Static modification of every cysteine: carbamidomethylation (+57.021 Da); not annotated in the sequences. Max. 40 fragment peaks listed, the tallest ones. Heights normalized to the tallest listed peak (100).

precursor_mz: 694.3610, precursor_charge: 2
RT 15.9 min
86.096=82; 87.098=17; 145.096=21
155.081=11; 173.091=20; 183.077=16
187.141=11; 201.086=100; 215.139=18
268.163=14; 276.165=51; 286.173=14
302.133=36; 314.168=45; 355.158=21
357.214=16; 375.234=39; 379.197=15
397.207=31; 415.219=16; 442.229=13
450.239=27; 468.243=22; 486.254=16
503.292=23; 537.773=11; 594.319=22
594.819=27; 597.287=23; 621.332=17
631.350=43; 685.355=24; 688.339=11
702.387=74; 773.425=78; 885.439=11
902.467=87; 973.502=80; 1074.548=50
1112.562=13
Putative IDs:
  EALTAEAAQQVTR	99%
PTMs: none
Calculated monoisotopic mass: 1386.7103 Da
Mass error: -2.1 ppm
Explained intensity: 89%
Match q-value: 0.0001
Protein match: Phosphogluconate dehydratase (edd, A0ABR6V4X0)
Position in protein: 255-267
Taxon: Pseudomonas taiwanensis
Measured neutral mass: 1386.707 Da
Stretches of unproven order: E1-A2, T12-R13
Peak labels:
86.096: imm(L/I)
87.098: imm(L/I) iso1
173.091: a2
183.077: b2-H2O
201.086: b2
215.139: LT internal
276.165: y2
286.173: a3
302.133: TAE internal
314.168: b3
357.214: ALTA internal
375.234: y3
397.207: b4-H2O
415.219: b4
468.243: b5-H2O
486.254: b5
503.292: y4
537.773: y10++
594.319: y11++
594.819: y11++ iso1
597.287: b6-H2O
621.332: y12-NH3++
631.350: y5
685.355: precursor-H2O++
702.387: y6
773.425: y7
885.439: b9
902.467: y8
973.502: y9
1074.548: y10
1112.562: b11

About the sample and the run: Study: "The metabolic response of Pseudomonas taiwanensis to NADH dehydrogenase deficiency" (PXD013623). The sample was prepared from Pseudomonas taiwanensis. Sample details: strain: VLB120; material: cells. The peptides result from digestion with trypsin. Acquisition instrument: 6550 iFunnel Q-TOF LC/MS.